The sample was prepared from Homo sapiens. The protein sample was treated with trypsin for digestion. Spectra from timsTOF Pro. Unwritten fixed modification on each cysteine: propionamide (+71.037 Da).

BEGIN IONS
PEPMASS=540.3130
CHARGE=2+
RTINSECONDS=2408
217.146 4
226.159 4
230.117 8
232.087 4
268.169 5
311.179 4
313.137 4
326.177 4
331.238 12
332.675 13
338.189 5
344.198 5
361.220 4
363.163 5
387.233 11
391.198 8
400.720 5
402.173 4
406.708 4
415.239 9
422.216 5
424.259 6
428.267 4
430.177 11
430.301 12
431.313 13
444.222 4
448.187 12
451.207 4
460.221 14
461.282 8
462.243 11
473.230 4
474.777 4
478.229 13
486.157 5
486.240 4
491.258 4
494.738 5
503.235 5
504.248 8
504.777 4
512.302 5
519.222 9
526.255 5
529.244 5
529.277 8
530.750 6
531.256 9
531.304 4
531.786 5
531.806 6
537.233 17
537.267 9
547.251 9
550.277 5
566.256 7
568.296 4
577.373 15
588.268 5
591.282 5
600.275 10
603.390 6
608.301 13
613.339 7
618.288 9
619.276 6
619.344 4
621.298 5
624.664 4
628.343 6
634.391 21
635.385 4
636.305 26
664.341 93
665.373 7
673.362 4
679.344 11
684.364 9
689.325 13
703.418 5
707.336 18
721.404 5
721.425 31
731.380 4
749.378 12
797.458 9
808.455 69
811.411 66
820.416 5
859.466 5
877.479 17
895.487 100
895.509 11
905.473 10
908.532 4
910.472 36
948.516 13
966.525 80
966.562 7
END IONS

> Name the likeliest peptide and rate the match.
IASSSGFVAIK
Confidence: 0.99

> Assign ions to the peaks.
895.487: y9, 966.525: y10, 808.455: y8, 721.425: y7, 634.391: y6, 877.479: y9-H2O, 577.373: y5, 948.516: y10-H2O, 331.238: y3, 430.301: y4, 749.378: b8, 391.198: internal SGFV, 531.786: prec-NH3(2+), 820.416: b9, 703.418: y7-H2O, 531.304: prec-H2O(2+), 361.220: y7(2+), 731.380: b8-H2O

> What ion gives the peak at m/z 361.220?
That peak, m/z 361.220, is y7(2+): the last 7 residues (SGFVAIK), charge 2+.

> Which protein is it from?
SH3 domain-binding glutamic acid-rich-like protein 2 (SH3BGRL2, Q9UJC5), residues 7 to 17.

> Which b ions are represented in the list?
b8 and b9.

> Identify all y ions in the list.
y3, y4, y5, y6, y7, y8, y9 and y10.